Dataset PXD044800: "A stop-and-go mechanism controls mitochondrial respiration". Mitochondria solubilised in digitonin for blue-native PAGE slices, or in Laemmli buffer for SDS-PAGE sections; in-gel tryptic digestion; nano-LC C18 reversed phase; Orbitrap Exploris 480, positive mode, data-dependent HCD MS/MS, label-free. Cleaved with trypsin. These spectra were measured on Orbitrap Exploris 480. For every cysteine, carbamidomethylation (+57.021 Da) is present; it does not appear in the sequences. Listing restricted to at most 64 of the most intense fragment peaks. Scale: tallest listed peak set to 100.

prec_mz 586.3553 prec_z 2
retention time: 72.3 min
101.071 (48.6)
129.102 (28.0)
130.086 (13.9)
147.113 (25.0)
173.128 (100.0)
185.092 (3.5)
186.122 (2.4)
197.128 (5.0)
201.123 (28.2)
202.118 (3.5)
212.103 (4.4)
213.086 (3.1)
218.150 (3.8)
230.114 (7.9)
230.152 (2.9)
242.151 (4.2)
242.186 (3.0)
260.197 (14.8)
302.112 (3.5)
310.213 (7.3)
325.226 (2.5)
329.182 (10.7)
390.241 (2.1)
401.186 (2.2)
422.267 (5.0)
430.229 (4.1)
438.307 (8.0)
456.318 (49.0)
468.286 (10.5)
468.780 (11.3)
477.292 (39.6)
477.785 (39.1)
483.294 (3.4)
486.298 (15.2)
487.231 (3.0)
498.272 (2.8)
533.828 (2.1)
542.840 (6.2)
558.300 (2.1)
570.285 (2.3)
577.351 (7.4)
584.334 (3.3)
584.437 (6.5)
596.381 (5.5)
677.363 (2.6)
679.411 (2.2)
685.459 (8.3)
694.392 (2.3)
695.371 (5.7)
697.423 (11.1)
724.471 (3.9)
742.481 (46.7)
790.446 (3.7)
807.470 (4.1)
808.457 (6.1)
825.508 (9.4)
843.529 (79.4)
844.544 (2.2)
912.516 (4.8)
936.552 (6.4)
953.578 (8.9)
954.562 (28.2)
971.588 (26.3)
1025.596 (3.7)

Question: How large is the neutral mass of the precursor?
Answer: Evaluating 2 × (m/z − 1.00728) gives 1170.696 Da.

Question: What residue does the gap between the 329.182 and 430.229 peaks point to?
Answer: Between the peaks lies a gap of 101.047, matching threonine (T), for which the residue mass is 101.048.

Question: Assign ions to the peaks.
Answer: 147.113 is y_1 +K | 260.197 is y_2 +L | 456.318 is y_4 +PV | 685.459 is y_6 +TK | 742.481 is y_7 +G | 843.529 is y_8 +T | 422.267 is y_8^2 | 971.588 is y_9 +Q | 486.298 is y_9^2 | 542.840 is y_10^2 +L | 201.123 is b_2 +SL | 329.182 is b_3 +Q | 430.229 is b_4 +T | 912.516 is b_9 | 1025.596 is b_10 +L | 129.102 is y_1-H2O | 130.086 is y_1-NH3 | 242.186 is y_2-H2O | 438.307 is y_4-H2O | 724.471 is y_7-H2O | 953.578 is y_9-H2O | 954.562 is y_9-NH3 | 477.292 is y_9-H2O^2 | 477.785 is y_9-NH3^2 | 570.285 is b_6-H2O | 173.128 is a_2 | 577.351 is precursor-H2O^2 | 197.128 is internal-PV | 202.118 is internal-QT-CO | 212.103 is internal-QT-H2O | 230.114 is internal-QT | 230.152 is internal-TK | 242.151 is internal-LQ | 310.213 is internal-PVL | 325.226 is internal-KPV | 101.071 is immonium Q

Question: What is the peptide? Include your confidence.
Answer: SLQTGTKPVLK (99%)

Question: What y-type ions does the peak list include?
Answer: y1, y2, y4, y6, y7, y8, y9 and y10.